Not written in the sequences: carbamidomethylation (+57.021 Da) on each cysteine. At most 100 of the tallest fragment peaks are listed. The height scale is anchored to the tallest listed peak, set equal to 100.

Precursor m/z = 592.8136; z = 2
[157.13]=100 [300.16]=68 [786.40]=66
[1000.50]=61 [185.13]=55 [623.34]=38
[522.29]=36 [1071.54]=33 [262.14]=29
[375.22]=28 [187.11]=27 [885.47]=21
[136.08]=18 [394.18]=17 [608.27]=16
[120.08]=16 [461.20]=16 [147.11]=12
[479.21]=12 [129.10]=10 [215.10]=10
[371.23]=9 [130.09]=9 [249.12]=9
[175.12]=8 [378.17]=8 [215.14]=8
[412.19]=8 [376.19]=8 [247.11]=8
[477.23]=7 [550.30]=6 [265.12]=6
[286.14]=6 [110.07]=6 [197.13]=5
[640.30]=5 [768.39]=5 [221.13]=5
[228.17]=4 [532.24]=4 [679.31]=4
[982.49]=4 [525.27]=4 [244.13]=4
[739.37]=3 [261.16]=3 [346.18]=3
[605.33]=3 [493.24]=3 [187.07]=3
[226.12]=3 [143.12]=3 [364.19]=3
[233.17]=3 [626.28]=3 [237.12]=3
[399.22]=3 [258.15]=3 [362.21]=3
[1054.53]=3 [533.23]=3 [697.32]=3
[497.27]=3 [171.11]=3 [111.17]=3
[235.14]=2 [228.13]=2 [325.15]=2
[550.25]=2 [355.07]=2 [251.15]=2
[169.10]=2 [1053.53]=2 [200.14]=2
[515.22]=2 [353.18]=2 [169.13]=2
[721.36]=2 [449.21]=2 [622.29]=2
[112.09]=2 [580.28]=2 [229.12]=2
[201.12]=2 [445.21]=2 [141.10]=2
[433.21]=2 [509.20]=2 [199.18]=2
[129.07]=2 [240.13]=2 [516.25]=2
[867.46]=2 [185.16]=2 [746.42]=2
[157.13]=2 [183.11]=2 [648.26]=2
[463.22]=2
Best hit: LADVYTFLDK
Match probability: 0.99
PTMs: none
Calculated mass: 1183.6125 Da
Precursor error: +0.1 ppm
Explained intensity: 82%
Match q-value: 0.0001
Protein match: HD domain-containing protein (GQ588_01860, A0A857DM11)
Residues: 161-170
Taxon: Dehalobacter restrictus
Peak annotations:
immonium F	120.08
y1-H2O	129.10
y1-NH3	130.09
immonium Y	136.08
y1	147.11
a2	157.13
b2	185.13
internal-AD	187.07
internal-DV-CO	187.11
internal-LD-CO	201.12
internal-DV	215.10
internal-TF-CO	221.13
internal-LD	229.12
internal-FL-CO	233.17
internal-YT-CO	237.12
y2-H2O	244.13
internal-YT-H2O	247.11
internal-TF	249.12
internal-FL	261.16
y2	262.14
internal-YT	265.12
internal-ADV	286.14
b3	300.16
internal-VYT-H2O	346.18
internal-TFL	362.21
internal-VYT	364.19
a4	371.23
y3	375.22
internal-FLD	376.19
internal-DVY	378.17
internal-YTF-H2O	394.18
b4	399.22
internal-YTF	412.19
internal-ADVY	449.21
internal-TFLD	477.23
internal-DVYT	479.21
y4	522.29
internal-YTFL	525.27
y5-H2O	605.33
y5	623.34
y6-H2O	768.39
y6	786.40
y7-H2O	867.46
y7	885.47
y8-H2O	982.49
y8	1000.50
y9-H2O	1053.53
y9-H2O 13C	1054.53
y9	1071.54

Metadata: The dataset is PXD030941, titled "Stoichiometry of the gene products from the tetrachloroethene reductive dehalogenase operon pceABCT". The sample material stems from Dehalobacter restrictus. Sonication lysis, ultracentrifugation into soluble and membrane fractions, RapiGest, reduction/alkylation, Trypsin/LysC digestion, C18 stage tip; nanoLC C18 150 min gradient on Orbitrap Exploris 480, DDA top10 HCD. Proteolysis: trypsin. MS instrument: Orbitrap Exploris 480 | fragmentation: HCD.